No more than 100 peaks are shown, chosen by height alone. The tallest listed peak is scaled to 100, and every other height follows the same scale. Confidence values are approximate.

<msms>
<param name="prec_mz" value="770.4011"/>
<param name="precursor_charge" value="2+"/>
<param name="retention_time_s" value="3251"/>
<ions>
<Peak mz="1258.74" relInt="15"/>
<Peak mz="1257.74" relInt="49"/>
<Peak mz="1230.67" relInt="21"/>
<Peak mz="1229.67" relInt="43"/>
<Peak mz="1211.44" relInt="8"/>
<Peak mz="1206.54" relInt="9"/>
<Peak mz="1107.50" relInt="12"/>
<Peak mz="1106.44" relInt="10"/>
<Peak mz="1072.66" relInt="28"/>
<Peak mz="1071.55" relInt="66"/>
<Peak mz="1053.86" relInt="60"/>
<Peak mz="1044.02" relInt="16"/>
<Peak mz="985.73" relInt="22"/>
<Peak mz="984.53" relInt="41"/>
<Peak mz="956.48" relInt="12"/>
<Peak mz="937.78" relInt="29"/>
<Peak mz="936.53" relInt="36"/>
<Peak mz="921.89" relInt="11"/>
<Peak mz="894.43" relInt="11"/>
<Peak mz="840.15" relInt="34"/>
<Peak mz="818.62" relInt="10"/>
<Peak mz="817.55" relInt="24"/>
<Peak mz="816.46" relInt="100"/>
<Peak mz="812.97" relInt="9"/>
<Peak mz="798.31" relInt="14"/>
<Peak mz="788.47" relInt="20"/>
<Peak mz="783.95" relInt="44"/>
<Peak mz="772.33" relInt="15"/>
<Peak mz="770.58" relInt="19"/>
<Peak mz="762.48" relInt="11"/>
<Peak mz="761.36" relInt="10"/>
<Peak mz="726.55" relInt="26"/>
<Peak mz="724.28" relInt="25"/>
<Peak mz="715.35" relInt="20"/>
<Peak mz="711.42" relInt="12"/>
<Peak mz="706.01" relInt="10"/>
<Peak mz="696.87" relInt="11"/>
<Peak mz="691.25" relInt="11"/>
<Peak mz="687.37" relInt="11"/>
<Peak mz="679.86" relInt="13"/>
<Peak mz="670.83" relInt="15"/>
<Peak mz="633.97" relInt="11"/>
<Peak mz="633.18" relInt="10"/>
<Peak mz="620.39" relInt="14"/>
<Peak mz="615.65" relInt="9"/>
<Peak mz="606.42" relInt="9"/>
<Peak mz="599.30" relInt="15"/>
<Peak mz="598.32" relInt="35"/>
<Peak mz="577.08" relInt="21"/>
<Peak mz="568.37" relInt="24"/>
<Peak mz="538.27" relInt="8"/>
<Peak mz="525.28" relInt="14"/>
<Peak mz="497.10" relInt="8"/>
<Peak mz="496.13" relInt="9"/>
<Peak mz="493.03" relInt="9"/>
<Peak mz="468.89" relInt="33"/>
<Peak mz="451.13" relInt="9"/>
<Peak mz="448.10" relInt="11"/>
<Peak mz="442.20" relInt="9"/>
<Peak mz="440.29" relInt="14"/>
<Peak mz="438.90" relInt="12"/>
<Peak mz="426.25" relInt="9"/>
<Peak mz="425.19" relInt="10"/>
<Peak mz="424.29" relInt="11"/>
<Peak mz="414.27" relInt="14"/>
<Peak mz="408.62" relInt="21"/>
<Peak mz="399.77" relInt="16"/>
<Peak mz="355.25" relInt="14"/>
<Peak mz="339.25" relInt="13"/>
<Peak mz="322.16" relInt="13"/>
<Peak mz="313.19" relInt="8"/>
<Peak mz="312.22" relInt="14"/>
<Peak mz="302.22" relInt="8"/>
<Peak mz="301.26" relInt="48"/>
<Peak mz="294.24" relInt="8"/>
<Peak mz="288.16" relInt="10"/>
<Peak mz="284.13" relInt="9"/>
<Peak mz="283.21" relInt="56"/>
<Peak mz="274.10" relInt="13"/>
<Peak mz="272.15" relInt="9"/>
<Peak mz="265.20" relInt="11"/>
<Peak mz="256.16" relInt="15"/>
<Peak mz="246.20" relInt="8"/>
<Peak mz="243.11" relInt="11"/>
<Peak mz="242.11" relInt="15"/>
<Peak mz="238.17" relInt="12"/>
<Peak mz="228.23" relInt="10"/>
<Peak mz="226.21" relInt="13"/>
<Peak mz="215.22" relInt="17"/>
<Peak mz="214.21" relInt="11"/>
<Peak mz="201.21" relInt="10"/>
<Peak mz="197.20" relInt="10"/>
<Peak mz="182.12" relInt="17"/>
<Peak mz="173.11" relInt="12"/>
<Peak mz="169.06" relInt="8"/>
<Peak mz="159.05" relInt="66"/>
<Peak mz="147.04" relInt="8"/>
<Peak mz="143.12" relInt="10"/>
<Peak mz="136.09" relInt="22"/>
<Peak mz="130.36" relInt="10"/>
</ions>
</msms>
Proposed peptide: RAVLQFTPASWTY (prob. 0.99)
Formula: C73H106N18O19
Monoisotopic mass: 1538.7882 Da
Explained intensity: 33%
Bonds covered: 9 of 12
From protein: Phosphatidylserine synthase 1 (PTDSS1, P48651)
Measured neutral mass: 1538.788 Da
Peak annotations: 136.09 Imm-Y | 159.05 Imm-W | 182.12 y1 | 228.23 b2 | 283.21 y2 | 440.29 b4 | 568.37 b5 | 715.35 b6 | 724.28 y6 | 761.36 precursor-H2O 2+ | 816.46 b7 | 817.55 b7 iso1 | 984.53 b9 | 985.73 b9 iso1 | 1071.55 b10 | 1072.66 b10 iso1 | 1257.74 b11 | 1258.74 b11 iso1

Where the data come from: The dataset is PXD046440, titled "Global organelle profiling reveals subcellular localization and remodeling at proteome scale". Species in the dataset: Homo sapiens and Human coronavirus OC43. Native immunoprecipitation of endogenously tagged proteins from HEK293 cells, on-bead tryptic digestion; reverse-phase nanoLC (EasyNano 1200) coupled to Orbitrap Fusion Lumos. Sample conditions: strain: HEK293; material: cells. Protein cleavage by trypsin. Precursors were fragmented using HCD; instrument: Orbitrap Fusion Lumos. Expect fragment mass errors of up to 0.5 m/z.